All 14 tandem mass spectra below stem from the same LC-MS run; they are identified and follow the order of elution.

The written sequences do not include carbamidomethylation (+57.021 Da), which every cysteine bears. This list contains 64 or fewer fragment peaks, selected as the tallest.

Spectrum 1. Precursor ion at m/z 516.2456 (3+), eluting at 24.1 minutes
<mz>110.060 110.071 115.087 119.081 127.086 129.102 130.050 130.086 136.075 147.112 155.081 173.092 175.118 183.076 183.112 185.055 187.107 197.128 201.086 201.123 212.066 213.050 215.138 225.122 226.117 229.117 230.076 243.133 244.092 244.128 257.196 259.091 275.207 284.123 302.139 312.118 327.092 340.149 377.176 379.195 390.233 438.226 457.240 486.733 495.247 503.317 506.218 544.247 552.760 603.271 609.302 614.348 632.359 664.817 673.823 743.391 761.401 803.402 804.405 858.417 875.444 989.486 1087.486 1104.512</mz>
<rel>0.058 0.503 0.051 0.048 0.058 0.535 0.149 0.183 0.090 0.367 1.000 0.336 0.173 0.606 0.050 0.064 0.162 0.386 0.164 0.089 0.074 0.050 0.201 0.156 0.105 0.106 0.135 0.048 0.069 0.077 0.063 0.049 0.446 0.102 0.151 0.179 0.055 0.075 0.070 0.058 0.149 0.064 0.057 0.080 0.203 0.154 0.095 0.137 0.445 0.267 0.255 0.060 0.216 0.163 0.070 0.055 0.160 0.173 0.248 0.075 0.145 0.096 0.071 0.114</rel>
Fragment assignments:
  147.112 y1 +K
  275.207 y2 +K
  390.233 y3 +D
  503.317 y4 +L
  632.359 y5 +E
  761.401 y6 +E
  875.444 y7 +N
  438.226 y7 2+
  989.486 y8 +N
  495.247 y8 2+
  1104.512 y9 +D
  552.760 y9 2+
  609.302 y10 2+ +L
  673.823 y11 2+ +E
  201.086 b2 +EA
  129.102 y1-H2O
  130.086 y1-NH3
  257.196 y2-H2O
  187.107 y3-NH3 2+
  614.348 y5-H2O
  743.391 y6-H2O
  858.417 y7-NH3
  486.733 y8-NH3 2+
  1087.486 y9-NH3
  544.247 y9-NH3 2+
  664.817 y11-H2O 2+
  183.076 b2-H2O
  312.118 b3-H2O
  173.092 a2
  201.123 int(LD-CO)
  215.138 int(EL-CO)
  225.122 int(EL-H2O)
  229.117 int(LD)
  230.076 int(DN)
  243.133 int(EL)
  244.092 int(NE)
  244.128 int(DK)
  259.091 int(EE)
Shortlist:
- EAELDNNEELDKK (99%)
Intensity explained: 61%
Bond coverage: 11 of 12
Protein's organism: Sparus aurata
Observed mass: 1545.715 Da
Order not fixed by the main ion series: E1-A2
Looks chimeric with: ASRYPIDHPESDR/3 at m/z 514.91, with y1 175.118, y3 377.176, y4 506.218, y5 603.271, b7 803.402

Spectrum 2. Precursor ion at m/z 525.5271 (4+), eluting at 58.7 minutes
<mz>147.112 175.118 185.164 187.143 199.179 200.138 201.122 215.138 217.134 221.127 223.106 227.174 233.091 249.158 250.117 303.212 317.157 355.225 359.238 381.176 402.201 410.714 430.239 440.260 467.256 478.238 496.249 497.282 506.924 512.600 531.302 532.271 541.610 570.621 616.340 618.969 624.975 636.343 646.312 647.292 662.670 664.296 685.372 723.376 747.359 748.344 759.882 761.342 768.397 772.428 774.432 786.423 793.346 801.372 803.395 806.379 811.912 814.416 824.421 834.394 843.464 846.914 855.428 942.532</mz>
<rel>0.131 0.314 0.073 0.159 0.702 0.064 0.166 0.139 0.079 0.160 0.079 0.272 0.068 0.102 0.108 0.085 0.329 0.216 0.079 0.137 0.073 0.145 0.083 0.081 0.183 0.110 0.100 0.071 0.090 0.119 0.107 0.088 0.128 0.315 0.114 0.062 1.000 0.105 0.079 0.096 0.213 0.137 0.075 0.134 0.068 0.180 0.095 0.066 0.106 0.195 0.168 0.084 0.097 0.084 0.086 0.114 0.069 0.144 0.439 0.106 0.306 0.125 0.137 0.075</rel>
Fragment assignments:
  175.118 y1 +R
  440.260 y4 +PAP
  355.225 y6 2+ +LR
  768.397 y13 2+
  512.600 y13 3+
  811.912 y14 2+ +S
  541.610 y14 3+
  855.428 y15 2+ +S
  570.621 y15 3+
  624.975 y16 3+ +Y
  662.670 y17 3+ +L
  227.174 b2 +IL
  759.882 y13-NH3 2+
  803.395 y14-NH3 2+
  846.914 y15-NH3 2+
  199.179 a2
Shortlist:
- ILYSSPEEGERELRPAPR (90%)
Intensity explained: 40%
Bond coverage: 8 of 17
Protein's organism: Sparus aurata
Observed mass: 2098.079 Da
Order not fixed by the main ion series: P6-E12, L13-R14, P15-P17

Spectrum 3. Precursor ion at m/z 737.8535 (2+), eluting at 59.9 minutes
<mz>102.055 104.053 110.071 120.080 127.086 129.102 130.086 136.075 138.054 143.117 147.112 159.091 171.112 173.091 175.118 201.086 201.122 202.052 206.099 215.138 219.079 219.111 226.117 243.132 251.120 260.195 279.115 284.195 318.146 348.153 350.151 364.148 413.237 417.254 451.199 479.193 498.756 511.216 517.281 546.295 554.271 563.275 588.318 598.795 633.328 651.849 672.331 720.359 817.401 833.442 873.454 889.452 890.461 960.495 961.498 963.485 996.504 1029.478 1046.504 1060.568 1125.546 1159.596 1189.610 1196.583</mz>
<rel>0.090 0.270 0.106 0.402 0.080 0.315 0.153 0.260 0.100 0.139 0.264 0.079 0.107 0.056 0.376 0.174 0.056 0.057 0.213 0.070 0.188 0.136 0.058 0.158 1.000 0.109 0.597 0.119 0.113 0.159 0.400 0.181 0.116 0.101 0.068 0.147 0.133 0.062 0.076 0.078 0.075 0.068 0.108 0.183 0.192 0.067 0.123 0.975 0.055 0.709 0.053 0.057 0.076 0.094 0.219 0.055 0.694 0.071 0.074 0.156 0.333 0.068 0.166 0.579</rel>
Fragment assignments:
  175.118 y1 +R
  417.254 y3 +NK
  546.295 y4 +E
  633.328 y5 +S
  720.359 y6 +S
  833.442 y7 +L
  996.504 y8 +Y
  498.756 y8 2+
  1125.546 y9 +E
  563.275 y9 2+
  1196.583 y10 +A
  598.795 y10 2+
  672.331 y11 2+ +F
  279.115 b2 +MF
  350.151 b3 +A
  479.193 b4 +E
  554.271 y9-H2O 2+
  251.120 a2
  451.199 a4
  173.091 int(AE-CO)
  201.086 int(AE)
  201.122 int(LS)
  219.111 int(FA)
  348.153 int(FAE)
  364.148 int(AEY)
  511.216 int(FAEY)
  102.055 imm(E)
  104.053 imm(M)
  120.080 imm(F)
  136.075 imm(Y)
Shortlist:
- MFAEYLSSENKR (99%)
Intensity explained: 69%
Bond coverage: 10 of 11
Protein's organism: Sparus aurata
Observed mass: 1473.692 Da
Order not fixed by the main ion series: N10-K11
Looks chimeric with: GLIEVANKEEELK/2 at m/z 736.40, with y1 147.112, b2 171.112, y2 260.195, b3 284.195, b4 413.237, y7 889.452, y8 960.495

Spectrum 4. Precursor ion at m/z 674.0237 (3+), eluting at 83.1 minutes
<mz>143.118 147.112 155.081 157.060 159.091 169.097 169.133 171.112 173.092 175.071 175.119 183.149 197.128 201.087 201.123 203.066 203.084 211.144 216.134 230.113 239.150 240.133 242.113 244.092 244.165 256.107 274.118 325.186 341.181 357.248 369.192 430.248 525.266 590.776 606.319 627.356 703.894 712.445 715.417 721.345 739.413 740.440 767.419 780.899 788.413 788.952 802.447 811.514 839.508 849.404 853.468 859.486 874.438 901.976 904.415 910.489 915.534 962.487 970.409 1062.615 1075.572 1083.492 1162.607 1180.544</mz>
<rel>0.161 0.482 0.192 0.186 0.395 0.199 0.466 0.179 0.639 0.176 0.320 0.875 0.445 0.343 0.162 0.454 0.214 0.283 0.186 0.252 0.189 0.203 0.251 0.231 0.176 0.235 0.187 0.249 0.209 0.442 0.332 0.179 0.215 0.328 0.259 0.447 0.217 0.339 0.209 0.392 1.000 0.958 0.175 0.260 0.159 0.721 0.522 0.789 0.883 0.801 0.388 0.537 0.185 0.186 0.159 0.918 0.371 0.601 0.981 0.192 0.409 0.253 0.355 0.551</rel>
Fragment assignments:
  175.119 y1 +R
  703.894 y11 2+
  739.413 y12 2+ +A
  788.952 y13 2+ +V
  853.468 y14 2+ +E
  201.087 b2 +AE
  901.976 y15-NH3 2+
  173.092 a2
Shortlist:
- AENEVANLRLELVEHQR (90%)
Intensity explained: 16%
Bond coverage: 6 of 16
Protein's organism: Sparus aurata
Observed mass: 2019.049 Da
Order not fixed by the main ion series: A1-E2, N7-Q16
Looks chimeric with: RVLSGGGLVPIGGSEDTGGYK/3 at m/z 673.69, with y1 147.112, y5 525.266, b7 627.356, b8 740.440, b9 839.508, y10 970.409, y11 1083.492, y12 1180.544

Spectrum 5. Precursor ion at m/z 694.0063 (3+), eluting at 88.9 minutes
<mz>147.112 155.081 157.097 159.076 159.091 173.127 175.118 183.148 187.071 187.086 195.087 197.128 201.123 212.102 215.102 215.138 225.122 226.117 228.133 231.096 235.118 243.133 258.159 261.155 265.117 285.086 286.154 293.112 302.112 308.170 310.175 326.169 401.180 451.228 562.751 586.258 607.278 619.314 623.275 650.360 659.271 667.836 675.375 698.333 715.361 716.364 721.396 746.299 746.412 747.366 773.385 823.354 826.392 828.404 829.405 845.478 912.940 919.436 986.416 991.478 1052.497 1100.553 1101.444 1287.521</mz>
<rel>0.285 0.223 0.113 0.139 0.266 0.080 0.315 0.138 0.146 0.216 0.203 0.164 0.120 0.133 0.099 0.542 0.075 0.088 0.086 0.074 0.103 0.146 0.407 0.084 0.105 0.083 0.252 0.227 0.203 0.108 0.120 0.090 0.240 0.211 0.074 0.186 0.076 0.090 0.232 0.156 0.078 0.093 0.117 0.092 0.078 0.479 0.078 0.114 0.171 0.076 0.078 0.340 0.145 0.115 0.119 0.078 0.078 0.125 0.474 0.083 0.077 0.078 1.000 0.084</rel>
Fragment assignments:
  147.112 y1 +K
  310.175 y2 +Y
  1100.553 y10
  619.314 y11 2+ +H
  667.836 y12 2+ +P
  716.364 y13 2+ +P
  773.385 y14 2+ +N
  919.436 y16 2+ +YE
  243.133 b2 +EL
  225.122 b2-H2O
  215.138 a2
Shortlist:
- ELYENPPHLYAVSDAAYK (90%)
Intensity explained: 19%
Bond coverage: 8 of 17
Protein's organism: Sparus aurata
Observed mass: 2078.997 Da
Order not fixed by the main ion series: E1-L2, Y3-E4, L9-A16

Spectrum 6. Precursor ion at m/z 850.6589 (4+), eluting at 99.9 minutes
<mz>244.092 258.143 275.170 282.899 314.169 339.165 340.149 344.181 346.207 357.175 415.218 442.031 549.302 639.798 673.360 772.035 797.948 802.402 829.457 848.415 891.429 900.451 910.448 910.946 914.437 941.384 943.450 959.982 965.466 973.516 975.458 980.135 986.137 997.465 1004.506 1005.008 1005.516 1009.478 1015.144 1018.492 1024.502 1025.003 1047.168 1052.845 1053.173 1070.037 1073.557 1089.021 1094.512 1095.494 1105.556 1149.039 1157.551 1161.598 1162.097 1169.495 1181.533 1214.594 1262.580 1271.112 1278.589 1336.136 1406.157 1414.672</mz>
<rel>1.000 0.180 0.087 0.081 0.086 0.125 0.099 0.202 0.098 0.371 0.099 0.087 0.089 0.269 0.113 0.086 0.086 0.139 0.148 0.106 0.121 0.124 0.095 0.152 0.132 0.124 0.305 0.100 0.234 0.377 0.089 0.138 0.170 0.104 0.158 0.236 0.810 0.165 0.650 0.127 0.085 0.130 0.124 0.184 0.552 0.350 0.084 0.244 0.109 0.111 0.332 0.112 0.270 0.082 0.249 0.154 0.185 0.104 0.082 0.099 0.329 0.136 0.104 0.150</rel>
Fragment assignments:
  275.170 y2 +QK
  346.207 y3 +A
  1095.494 y9
  910.448 y15 2+
  959.982 y16 2+ +V
  1024.502 y17 2+ +E
  1089.021 y18 2+ +E
  1157.551 y19 2+ +H
  772.035 y19 3+
  1271.112 y21 2+ +NL
  914.437 y23 3+ +AE
  1414.672 y24 2+ +S
  943.450 y24 3+
  986.137 y25 3+ +Q
  1015.144 y26 3+ +S
  1052.845 y27 3+ +L
  244.092 b2 +NE
  357.175 b3 +L
  258.143 y2-NH3
  1149.039 y19-NH3 2+
  1406.157 y24-NH3 2+
  339.165 b3-H2O
  340.149 b3-NH3
  910.946 y15 2+ iso1
  1025.003 y17 2+ iso1
  1053.173 y27 3+ iso1
Shortlist:
- NELSQSAENLHEEVAQRQQLSEEFEQAQK (99%)
Intensity explained: 46%
Bond coverage: 14 of 28
Protein's organism: Sparus aurata
Observed mass: 3398.606 Da
Order not fixed by the main ion series: N1-E2, A7-E8, N9-L10, A15-L20, S21-Q26, Q28-K29

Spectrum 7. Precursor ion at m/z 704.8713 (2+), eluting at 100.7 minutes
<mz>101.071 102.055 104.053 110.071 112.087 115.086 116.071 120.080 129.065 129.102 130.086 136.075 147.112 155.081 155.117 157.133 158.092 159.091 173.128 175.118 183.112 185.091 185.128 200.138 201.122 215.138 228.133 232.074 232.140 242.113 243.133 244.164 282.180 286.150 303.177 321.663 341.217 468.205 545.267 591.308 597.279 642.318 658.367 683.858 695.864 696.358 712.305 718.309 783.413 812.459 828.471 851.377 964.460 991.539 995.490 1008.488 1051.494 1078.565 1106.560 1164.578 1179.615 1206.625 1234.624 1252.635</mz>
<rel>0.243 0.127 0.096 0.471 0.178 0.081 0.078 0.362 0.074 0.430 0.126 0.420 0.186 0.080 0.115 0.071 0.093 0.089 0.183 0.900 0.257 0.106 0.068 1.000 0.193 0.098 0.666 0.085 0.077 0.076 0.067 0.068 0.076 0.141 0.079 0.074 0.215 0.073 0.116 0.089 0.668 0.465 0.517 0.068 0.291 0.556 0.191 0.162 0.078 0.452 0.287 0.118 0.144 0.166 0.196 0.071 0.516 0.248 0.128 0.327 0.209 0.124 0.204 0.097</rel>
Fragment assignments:
  175.118 y1 +R
  303.177 y2 +Q
  597.279 y4 +YM
  712.305 y5 +D
  591.308 y9 2+
  228.133 b2 +NL
  341.217 b3 +L
  812.459 b7
  1106.560 b9 +YM
  1234.624 b10 +Q
  158.092 y1-NH3
  286.150 y2-NH3
  851.377 y6-NH3
  964.460 y7-NH3
  1051.494 y8-NH3
  1164.578 y9-NH3
  545.267 b9-NH3 2+
  200.138 a2
  1206.625 a10
  695.864 parent-H2O 2+
  696.358 parent-NH3 2+
  173.128 int(LS-CO)
  183.112 int(LS-H2O)
  201.122 int(LS)
  101.071 imm(Q)
  104.053 imm(M)
  112.087 imm(R-NH3)
  136.075 imm(Y)
Shortlist:
- NLLSLRDYMQR (99%)
Intensity explained: 60%
Bond coverage: 6 of 10
Protein's organism: Sparus aurata
Observed mass: 1407.728 Da
Order not fixed by the main ion series: N1-L2, S4-R6, Y8-M9
Looks chimeric with: ACTSYGIPCILR/2 at m/z 705.85, with b2 232.074, y5 658.367, y7 828.471, y8 991.539, y9 1078.565, y10 1179.615

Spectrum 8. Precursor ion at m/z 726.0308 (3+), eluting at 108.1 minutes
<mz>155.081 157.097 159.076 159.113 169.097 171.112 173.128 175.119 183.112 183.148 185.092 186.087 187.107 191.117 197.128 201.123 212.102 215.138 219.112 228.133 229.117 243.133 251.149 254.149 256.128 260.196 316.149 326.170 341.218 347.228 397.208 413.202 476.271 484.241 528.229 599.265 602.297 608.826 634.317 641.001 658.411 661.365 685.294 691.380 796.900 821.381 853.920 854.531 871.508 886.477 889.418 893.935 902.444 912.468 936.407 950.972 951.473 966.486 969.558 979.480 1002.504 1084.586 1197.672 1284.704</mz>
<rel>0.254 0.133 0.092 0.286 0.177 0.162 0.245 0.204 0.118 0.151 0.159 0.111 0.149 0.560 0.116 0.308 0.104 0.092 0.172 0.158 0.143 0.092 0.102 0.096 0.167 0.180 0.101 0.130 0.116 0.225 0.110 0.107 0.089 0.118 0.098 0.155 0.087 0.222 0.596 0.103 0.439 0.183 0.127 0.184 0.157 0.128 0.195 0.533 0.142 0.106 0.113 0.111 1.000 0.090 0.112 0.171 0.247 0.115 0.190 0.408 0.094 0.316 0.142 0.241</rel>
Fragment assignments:
  260.196 y2 +LK
  347.228 y3 +S
  476.271 y4 +E
  608.826 y10 2+
  796.900 y14 2+
  853.920 y15 2+ +N
  902.444 y16 2+ +P
  950.972 y17 2+ +P
  634.317 y17 3+
  979.480 y18 2+ +G
  219.112 b2 +AF
  893.935 y16-NH3 2+
  191.117 a2
  951.473 y17 2+ iso1
Shortlist:
- AFGPPNGGFDDRDLQIESLK (90%)
Intensity explained: 35%
Bond coverage: 9 of 19
Protein's organism: Sparus aurata
Observed mass: 2175.071 Da
Order not fixed by the main ion series: A1-F2, G7-D10, D11-I16, L19-K20

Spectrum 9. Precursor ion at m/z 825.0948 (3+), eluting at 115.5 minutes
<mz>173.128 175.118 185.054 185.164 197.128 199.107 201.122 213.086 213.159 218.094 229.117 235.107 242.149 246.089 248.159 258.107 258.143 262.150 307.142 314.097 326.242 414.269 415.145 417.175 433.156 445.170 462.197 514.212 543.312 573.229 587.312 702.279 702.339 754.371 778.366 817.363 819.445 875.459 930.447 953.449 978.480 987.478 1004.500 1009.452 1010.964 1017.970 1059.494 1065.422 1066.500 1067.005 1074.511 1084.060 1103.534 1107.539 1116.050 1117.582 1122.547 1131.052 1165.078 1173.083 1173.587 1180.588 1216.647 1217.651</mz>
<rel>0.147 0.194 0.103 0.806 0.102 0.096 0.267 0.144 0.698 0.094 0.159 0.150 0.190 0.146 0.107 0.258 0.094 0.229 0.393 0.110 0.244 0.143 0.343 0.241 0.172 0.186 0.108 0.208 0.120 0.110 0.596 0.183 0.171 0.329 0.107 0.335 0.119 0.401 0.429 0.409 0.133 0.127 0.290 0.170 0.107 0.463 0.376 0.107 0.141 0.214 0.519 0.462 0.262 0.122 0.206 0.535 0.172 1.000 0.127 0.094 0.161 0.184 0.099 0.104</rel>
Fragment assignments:
  307.142 y2 +CK
  953.449 y16 2+
  1017.970 y17 2+ +E
  1074.511 y18 2+ +L
  1131.052 y19 2+ +I
  754.371 y19 3+
  1180.588 y20 2+ +V
  213.159 b2 +LV
  326.242 b3 +I
  819.445 b14 2+
  1084.060 b19 2+
  1009.452 y17-NH3 2+
  1122.547 y19-NH3 2+
  185.164 a2
Shortlist:
- LVILEGELERAEERAELSECK (90%)
Intensity explained: 38%
Bond coverage: 7 of 20
Protein's organism: Sparus aurata
Observed mass: 2472.263 Da
Order not fixed by the main ion series: G6-R14, A15-E19, C20-K21

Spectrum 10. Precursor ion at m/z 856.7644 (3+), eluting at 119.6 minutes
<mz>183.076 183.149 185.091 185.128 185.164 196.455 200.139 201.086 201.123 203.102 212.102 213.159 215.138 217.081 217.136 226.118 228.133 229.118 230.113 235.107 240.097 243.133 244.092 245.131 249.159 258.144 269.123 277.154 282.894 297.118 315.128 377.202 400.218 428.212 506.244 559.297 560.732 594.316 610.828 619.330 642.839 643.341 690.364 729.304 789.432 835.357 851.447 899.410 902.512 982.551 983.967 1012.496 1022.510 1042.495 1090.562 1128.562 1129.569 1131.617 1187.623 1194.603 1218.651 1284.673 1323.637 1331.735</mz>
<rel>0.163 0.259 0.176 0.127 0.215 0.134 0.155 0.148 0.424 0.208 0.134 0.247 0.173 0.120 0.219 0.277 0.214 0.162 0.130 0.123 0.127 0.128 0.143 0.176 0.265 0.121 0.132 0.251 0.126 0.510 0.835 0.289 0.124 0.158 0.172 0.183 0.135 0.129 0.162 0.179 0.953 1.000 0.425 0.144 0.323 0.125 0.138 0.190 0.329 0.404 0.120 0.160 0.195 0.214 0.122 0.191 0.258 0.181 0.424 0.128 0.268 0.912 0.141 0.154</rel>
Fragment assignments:
  377.202 y3 +TEK
  506.244 y4 +E
  619.330 y5 +L
  690.364 y6 +A
  789.432 y7 +V
  902.512 y8 +L
  1131.617 y10 +TQ
  1218.651 y11 +S
  1331.735 y12 +L
  203.102 b2 +TT
  835.357 b8
  258.144 y2-H2O
  185.091 b2-H2O
Shortlist:
- TTMASSQQSSEVLSTQLVALETEK (90%)
Intensity explained: 19%
Bond coverage: 11 of 23
Protein's organism: Sparus aurata
Observed mass: 2567.271 Da
Order not fixed by the main ion series: M3-Q8, S9-V12, T15-Q16, T22-K24

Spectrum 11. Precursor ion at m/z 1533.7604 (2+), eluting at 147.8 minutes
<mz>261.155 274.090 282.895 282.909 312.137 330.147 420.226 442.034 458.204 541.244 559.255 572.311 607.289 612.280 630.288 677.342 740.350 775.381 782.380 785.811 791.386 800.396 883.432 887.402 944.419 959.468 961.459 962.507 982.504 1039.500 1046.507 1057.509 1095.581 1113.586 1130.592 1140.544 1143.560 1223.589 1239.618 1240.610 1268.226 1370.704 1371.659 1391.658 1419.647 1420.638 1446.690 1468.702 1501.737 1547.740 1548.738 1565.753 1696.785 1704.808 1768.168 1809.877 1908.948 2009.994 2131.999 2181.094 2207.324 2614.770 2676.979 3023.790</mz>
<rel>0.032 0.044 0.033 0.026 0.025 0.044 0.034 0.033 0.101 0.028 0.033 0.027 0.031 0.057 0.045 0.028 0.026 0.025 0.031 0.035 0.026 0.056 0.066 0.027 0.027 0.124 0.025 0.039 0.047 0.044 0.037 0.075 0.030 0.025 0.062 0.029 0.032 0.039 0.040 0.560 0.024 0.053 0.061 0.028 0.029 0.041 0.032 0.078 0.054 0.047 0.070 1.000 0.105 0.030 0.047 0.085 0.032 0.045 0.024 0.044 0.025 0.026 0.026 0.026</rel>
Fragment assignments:
  420.226 y3 +CLK
  677.342 y5 +AW
  791.386 y6 +N
  959.468 y8 +PA
  1046.507 y9 +S
  1143.560 y10 +P
  1240.610 y11 +P
  1371.659 y12 +M
  1468.702 y13 +P
  1565.753 y14 +P
  1696.785 y15 +M
  1809.877 y16 +L
  1908.948 y17 +V
  2009.994 y18 +T
  887.402 b8
  944.419 b9 +G
  1057.509 b10 +L
  1370.704 b13 +TVL
  1501.737 b14 +M
  1223.589 y11-NH3
  1547.740 y14-H2O
  1548.738 y14-NH3
  1039.500 b10-H2O
  1140.544 b11-H2O
  1239.618 b12-H2O
  312.137 int(PMT-H2O)
  330.147 int(PMT)
  458.204 int(PMTQ)
  559.255 int(PMTQT)
  607.289 int(PPMPPS)
  630.288 int(PMTQTA)
Shortlist:
- WAPMTQTAGLTVLMPPMPPSPANAWCLK (99%)
Intensity explained: 73%
Bond coverage: 16 of 27
Protein's organism: Sparus aurata
Observed mass: 3065.506 Da
Order not fixed by the main ion series: W1-A8, P21-A22, A24-W25, C26-K28

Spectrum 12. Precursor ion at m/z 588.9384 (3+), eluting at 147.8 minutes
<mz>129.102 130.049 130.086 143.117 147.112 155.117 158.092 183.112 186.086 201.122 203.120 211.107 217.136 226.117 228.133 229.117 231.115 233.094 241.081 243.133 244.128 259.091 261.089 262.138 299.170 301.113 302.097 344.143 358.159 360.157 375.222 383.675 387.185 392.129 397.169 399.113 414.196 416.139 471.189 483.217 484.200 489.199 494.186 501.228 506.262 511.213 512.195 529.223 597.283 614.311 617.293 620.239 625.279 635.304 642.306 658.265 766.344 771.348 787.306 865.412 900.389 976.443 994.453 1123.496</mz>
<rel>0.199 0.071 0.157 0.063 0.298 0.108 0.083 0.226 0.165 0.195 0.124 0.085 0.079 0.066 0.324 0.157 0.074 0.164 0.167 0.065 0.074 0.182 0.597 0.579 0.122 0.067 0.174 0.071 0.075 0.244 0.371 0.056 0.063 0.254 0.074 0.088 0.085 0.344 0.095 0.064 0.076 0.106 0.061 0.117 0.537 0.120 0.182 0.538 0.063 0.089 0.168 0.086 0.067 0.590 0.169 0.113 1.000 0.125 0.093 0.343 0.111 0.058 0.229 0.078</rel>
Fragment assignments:
  147.112 y1 +K
  262.138 y2 +D
  375.222 y3 +L
  506.262 y4 +M
  635.304 y5 +E
  766.344 y6 +M
  383.675 y6 2+
  865.412 y7 +V
  994.453 y8 +E
  1123.496 y9 +E
  228.133 b2 +IN
  299.170 b3 +A
  414.196 b4 +D
  529.223 b5 +D
  642.306 b6 +I
  771.348 b7 +E
  900.389 b8 +E
  129.102 y1-H2O
  130.086 y1-NH3
  244.128 y2-H2O
  617.293 y5-H2O
  976.443 y8-H2O
  211.107 b2-NH3
  397.169 b4-NH3
  511.213 b5-H2O
  512.195 b5-NH3
  625.279 b6-NH3
  501.228 a5
  614.311 a6
  158.092 int(NA-CO)
  186.086 int(NA)
  201.122 int(DI-CO)
  203.120 int(VM-CO)
  229.117 int(DI)
  231.115 int(VM)
  233.094 int(ME-CO)
  241.081 int(EE-H2O)
  243.133 int(IE)
  259.091 int(EE)
  261.089 int(ME)
  301.113 int(NAD)
  302.097 int(ADD)
  344.143 int(DDI)
  358.159 int(DIE)
  360.157 int(EVM)
  392.129 int(MEM)
  416.139 int(NADD)
  489.199 int(EEVM)
Shortlist:
- INADDIEEVMEMLDK (99%)
Intensity explained: 88%
Bond coverage: 13 of 14
Protein's organism: Sparus aurata
Observed mass: 1763.793 Da
Order not fixed by the main ion series: I1-N2

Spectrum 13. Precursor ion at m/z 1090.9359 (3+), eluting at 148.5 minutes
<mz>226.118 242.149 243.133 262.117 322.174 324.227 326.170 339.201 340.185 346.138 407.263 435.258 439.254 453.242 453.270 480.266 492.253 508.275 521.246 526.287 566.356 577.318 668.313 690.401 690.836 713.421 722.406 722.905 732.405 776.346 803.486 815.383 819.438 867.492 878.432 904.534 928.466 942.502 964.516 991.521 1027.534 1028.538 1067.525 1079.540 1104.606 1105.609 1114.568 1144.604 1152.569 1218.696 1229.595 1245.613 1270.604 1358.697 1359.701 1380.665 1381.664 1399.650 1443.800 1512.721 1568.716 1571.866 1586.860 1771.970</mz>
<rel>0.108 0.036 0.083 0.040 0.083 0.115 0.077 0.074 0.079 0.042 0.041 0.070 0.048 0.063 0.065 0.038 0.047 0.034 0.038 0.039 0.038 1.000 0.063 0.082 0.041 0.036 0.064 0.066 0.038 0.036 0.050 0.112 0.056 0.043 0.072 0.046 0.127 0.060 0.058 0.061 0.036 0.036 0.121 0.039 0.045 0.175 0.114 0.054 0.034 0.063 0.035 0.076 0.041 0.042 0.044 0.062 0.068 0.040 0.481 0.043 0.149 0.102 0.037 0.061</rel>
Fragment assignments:
  480.266 y4
  577.318 y5 +P
  690.401 y6 +I
  803.486 y7 +L
  904.534 y8 +T
  1105.609 y10 +NS
  1218.696 y11 +L
  1443.800 y13 +PQ
  722.406 y13 2+
  1571.866 y14 +Q
  1771.970 y16 +SI
  243.133 b2 +EL
  340.185 b3 +P
  453.270 b4 +L
  566.356 b5 +L
  713.421 b6 +F
  322.174 b3-H2O
  435.258 b4-H2O
  226.118 int(QP)
  242.149 int(IQ)
  262.117 int(FN)
  324.227 int(LPL)
  326.170 int(PVE)
  339.201 int(IQP)
  439.254 int(PVEL)
  453.242 int(PQLN)
  526.287 int(PVELS)
  732.405 int(PLLFNF)
  722.905 y13 2+ iso1
Shortlist:
- ELPLLFNFSPVELSIQPQLNSTLIPPHAR (99%)
Intensity explained: 62%
Bond coverage: 15 of 28
Protein's organism: Sparus aurata
Observed mass: 3269.786 Da
Order not fixed by the main ion series: E1-L2, N7-L13, S14-I15, P17-Q18, N20-S21, P26-R29

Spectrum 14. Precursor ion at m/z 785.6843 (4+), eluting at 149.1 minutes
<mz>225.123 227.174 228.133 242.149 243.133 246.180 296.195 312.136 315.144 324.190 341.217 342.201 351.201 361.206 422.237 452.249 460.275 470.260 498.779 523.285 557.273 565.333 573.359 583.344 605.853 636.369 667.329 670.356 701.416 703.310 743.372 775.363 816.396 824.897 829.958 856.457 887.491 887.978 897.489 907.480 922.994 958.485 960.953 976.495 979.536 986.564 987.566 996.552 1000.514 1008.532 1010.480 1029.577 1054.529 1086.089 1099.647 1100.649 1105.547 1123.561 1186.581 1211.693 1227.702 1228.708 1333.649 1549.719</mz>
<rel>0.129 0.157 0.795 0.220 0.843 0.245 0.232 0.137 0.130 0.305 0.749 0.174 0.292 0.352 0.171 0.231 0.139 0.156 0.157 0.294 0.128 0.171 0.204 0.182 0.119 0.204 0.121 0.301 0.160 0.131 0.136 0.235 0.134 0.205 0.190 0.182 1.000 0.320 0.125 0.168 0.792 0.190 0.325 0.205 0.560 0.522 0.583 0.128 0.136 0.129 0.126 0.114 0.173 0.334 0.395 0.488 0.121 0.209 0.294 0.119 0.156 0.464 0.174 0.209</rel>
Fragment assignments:
  351.201 y3 +FGK
  422.237 y4 +A
  523.285 y5 +T
  636.369 y6 +I
  907.480 y9 +GDV
  1008.532 y10 +T
  829.958 y16 2+
  922.994 y18 2+ +AD
  979.536 y19 2+ +L
  1086.089 y21 2+ +NV
  743.372 b7
  856.457 b8 +L
  341.217 int(INL)
  557.273 int(PMTIN)
  670.356 int(PMTINL)
Shortlist:
- VSPMTINLINVLADNGRLPLTGDVITAFGK (90%)
Intensity explained: 27%
Bond coverage: 12 of 29
Observed mass: 3138.708 Da
Order not fixed by the main ion series: V1-N7, N10-V11, A13-D14, N15-L20, G22-V24, F28-K30
Looks chimeric with: EILDKYDVFVGSQVTDFGEALLRHDEF/4 at m/z 786.39, with b2 243.133, y5 703.310, y6 816.396, b8 976.495, y8 1000.514, b9 1123.561, y10 1186.581, y11 1333.649, y13 1549.719

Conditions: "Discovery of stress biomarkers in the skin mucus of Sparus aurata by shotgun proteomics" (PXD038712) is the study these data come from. This one is from Sparus aurata. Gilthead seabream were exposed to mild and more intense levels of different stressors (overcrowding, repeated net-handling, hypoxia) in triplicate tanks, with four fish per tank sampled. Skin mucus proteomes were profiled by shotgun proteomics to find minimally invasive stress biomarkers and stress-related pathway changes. Recorded for this sample: material: skin mucus; treatment: hypoxia. enzyme=trypsin. Measurements were performed with Q Exactive as the instrument.